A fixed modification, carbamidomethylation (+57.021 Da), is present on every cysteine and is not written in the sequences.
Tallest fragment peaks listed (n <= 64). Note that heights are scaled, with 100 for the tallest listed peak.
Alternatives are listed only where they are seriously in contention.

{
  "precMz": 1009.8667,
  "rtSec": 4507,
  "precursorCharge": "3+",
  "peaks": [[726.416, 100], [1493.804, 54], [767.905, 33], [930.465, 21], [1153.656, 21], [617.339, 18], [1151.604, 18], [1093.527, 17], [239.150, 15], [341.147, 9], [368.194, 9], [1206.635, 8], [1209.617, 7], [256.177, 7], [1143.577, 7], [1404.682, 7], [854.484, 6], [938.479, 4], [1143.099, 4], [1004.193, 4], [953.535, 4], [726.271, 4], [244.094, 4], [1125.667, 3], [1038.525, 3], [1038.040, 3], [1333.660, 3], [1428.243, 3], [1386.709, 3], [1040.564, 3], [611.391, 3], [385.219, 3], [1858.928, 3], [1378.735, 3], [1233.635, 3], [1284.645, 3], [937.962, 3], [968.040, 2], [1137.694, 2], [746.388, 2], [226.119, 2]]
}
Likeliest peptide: VRELLDQVSLPQDLATRYPSELSGGQR
Confidence: 0.99
Lower-ranked matches: -
PTMs: none
Molecular formula: C130H215N39O44
Mass error: -0.1 ppm
Explained intensity: 88%
Backbone bonds with an ion: 13 of 26
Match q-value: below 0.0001
Precursor neutral mass: 3026.578 Da
Order not shown by the fragments: V1-R2, P11-D13, L14-R17, P19-S20, L22-R27
What each peak is:
617.34 y6
746.39 y7
930.47 y9
1093.53 y10
767.91 y14++
937.96 y17++
1038.04 y19++
1151.60 y21++
1386.71 y25++
256.18 b2
385.22 b3
611.39 b5
726.42 b6
854.48 b7
953.54 b8
1040.56 b9
1153.66 b10
1493.80 b13
968.04 b17++
1333.66 y12-NH3
1404.68 y13-NH3
1143.10 y21-NH3++
239.15 b2-NH3
368.19 b3-NH3
1125.67 a10
1004.19 precursor-NH3+++
226.12 int PQ
244.09 int DQ
341.15 int PQD

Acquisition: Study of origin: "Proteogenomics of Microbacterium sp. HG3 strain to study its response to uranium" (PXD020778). The material is from Microbacterium sp. Experimental condition: strain: HG3. Proteins were cut into peptides with trypsin. Spectrometer: Q Exactive HF.